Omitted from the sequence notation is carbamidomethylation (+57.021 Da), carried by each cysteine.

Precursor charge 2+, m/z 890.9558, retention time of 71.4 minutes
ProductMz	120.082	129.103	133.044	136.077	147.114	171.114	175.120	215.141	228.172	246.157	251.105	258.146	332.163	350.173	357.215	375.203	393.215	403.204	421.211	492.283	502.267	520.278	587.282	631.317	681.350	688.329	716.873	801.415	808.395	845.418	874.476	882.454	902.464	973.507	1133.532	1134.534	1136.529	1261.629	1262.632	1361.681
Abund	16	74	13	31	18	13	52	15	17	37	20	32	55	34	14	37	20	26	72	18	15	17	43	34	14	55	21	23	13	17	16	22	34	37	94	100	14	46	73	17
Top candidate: YSVAVKCATITPDEAR (0.99)
Modified residues: only the fixed ones; Molecular formula: C76H125N21O26S; Calculated monoisotopic mass: 1779.8825 Da; Error: +8.1 ppm; Share of listed intensity explained: 76%; Taxon: Homo sapiens; Measured neutral mass: 1779.897 Da
Explained peaks: y1 175.120, y2 246.157, y3 375.203, y5 587.282, y6 688.329, y7 801.415, y8 902.464, y9 973.507, y10 1133.532, y11 1261.629, y11++ 631.317, b2 251.105, b3 350.173, b4 421.211, b5 520.278, b3-H2O 332.163, b4-H2O 403.204, b5-H2O 502.267, a4 393.215, a5 492.283, VA internal 171.114, TI internal 215.141, VK internal 228.172, SVA internal 258.146, SVAV internal 357.215, immonium C(cam) 133.044, immonium Y 136.077, y10 isotope 1134.534

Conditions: Sampled organism(s): Homo sapiens. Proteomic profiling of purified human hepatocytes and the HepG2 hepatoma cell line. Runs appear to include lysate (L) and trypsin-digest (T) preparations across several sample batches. Sample details: method: Q Exactive, LC-MS/MS. For digestion, trypsin was used. The spectra were recorded with HCD fragmentation.